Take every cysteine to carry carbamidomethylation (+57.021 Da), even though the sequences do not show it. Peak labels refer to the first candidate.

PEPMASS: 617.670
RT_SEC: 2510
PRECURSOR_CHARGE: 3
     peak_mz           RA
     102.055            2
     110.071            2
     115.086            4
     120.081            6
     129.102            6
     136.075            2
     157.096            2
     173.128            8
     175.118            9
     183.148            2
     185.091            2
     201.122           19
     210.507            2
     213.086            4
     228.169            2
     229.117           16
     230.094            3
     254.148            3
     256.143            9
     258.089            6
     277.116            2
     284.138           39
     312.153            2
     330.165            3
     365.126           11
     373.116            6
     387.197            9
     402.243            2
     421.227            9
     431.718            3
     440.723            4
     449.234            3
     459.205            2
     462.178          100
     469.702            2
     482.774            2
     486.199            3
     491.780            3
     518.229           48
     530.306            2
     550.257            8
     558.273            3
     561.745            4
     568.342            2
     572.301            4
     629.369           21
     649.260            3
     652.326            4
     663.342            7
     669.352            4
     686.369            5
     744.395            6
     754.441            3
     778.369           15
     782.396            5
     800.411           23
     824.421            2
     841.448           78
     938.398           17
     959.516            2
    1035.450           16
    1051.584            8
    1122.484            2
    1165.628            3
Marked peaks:
| m/z | ion |
|---|---|
| 102.055 | Imm-E |
| 175.118 | y1 |
| 201.122 | a2 |
| 229.117 | b2 |
| 312.153 | b3-18 |
| 330.165 | b3 |
| 402.243 | y3 |
| 421.227 | y7^2 |
| 440.723 | b8-17^2 |
| 449.234 | b8^2 |
| 459.205 | b4 |
| 530.306 | y4 |
| 558.273 | b5 |
| 629.369 | y5 |
| 686.369 | b6 |
| 744.395 | y6 |
| 782.396 | b14^2 |
| 800.411 | b7 |
| 824.421 | y7-17 |
| 841.448 | y7 |
| 1051.584 | y9 |
| 1165.628 | y10 |
Putative peptide: VETEVKNPLPDVQNIR
Match confidence: 99%
Molecular formula: C80H135N23O27
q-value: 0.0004
Observed mass: 1849.988 Da
Cleavage: one end was not made by the enzyme

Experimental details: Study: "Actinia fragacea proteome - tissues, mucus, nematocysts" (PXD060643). Sample organism: Actinia fragacea. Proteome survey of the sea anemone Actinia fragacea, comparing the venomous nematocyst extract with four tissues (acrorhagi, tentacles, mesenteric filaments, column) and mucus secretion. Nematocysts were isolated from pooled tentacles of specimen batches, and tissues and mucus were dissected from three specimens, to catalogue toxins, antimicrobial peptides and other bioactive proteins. The sample: extract: SDT buffer protein extract, trypsin digest. Enzyme used for proteolysis: trypsin. Instrument of acquisition: Q Exactive HF.